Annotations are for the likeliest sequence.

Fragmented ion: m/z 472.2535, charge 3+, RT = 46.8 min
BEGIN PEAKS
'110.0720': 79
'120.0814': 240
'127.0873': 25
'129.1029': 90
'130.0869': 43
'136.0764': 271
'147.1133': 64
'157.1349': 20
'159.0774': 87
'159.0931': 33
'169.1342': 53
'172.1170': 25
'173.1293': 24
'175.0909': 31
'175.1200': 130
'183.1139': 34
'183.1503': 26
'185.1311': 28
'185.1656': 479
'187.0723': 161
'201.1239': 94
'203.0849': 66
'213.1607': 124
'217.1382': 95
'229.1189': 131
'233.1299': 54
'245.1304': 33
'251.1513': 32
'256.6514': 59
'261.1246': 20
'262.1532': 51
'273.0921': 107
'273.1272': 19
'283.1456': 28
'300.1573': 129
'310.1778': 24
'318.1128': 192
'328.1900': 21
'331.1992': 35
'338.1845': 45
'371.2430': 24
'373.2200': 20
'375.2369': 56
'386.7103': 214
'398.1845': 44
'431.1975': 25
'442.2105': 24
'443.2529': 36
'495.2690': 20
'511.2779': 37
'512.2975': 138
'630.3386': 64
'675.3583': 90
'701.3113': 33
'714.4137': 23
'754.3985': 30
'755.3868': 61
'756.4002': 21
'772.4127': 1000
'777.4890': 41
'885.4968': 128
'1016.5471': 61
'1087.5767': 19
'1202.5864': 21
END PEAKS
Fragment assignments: Imm-H at 110.07; Imm-Y at 136.08; int DA-CO at 159.08; int LS-CO at 173.13; int AM-CO at 175.09; y1 at 175.12; int LS-H2O at 183.11; a2 at 185.17; int DA at 187.07; int LS at 201.12; int AM at 203.08; b2 at 213.16; int LD at 229.12; int PY-CO at 233.13; int HL at 251.15; y4²⁺ at 256.65; int PY at 261.12; y2 at 262.15; int LDA at 300.16; b3-H2O at 310.18; int DAM at 318.11; b3 at 328.19; y5²⁺ at 338.18; y3 at 375.24; y6²⁺ at 386.71; int PYH at 398.18; int LDAM at 431.20; y7²⁺ at 443.25; y4-NH3 at 495.27; y4 at 512.30; y5 at 675.36; y6-H2O at 754.40; y6-NH3 at 755.39; y6 at 772.41; y7 at 885.50; y8 at 1016.55; y9 at 1087.58
Likeliest peptide: VLDAMLPYHLSR [50%]; VLDAMLPYHISR [50%]
Leucine and isoleucine cannot be told apart here.

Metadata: Cleavage enzyme: trypsin. Ions fragmented via HCD.